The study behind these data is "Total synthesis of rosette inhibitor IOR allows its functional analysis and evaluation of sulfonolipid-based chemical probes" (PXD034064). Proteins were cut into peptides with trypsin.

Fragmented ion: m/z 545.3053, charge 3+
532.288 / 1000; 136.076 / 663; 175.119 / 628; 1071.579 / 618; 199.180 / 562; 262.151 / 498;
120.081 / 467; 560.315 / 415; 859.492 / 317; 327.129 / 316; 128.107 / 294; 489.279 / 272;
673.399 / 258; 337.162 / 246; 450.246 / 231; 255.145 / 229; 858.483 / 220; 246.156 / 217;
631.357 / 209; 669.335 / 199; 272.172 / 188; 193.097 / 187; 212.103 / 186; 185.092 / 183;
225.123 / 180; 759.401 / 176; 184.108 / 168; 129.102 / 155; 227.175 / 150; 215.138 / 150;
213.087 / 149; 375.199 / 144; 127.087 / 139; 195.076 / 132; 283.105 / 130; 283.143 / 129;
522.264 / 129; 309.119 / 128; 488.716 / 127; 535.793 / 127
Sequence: LLAQHPDSVLASQVR
Assignment confidence: 99%
Mods: none
Precursor mass error: -0.4 ppm
Matched intensity: 34%
Bonds covered: 7 of 14
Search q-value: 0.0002
Source protein: Adenylate kinase (PTSG_04870, F2U8V4)
Residues: 1235-1249
Taxon: Salpingoeca rosetta
Order not fixed by the main ion series: A3-H5, P6-D7, S8-V9, S12-V14
Annotation: 175.119 = y1, 489.279 = y4, 560.315 = y5, 673.399 = y6, 859.492 = y8, 1071.579 = y10, 227.175 = b2, 199.180 = a2, 337.162 = int. AQH, 450.246 = int. LAQH